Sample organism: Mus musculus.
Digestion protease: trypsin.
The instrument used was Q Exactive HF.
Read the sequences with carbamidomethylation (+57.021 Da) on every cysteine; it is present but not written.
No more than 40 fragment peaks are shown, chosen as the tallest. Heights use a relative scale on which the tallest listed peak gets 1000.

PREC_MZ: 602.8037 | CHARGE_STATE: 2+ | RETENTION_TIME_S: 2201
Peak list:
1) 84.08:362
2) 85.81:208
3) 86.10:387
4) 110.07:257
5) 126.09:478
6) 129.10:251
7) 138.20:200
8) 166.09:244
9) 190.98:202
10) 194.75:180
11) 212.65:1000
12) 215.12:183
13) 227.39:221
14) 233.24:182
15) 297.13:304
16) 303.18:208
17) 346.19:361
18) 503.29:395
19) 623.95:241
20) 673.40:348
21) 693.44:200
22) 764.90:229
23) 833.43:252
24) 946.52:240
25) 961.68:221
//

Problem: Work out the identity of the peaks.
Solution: 303.18 [y2]; 503.29 [y4]; 673.40 [y5]; 833.43 [y6]; 946.52 [y7]; 86.10 [Imm-L/I]; 126.09 [Imm-K(ac)-NH3]

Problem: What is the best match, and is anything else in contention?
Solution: EELCK(+42.01)SIQR
Posterior probability: 99%

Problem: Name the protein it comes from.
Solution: Protein Niban 2 (Niban2, Q8R1F1), residues 463 to 471.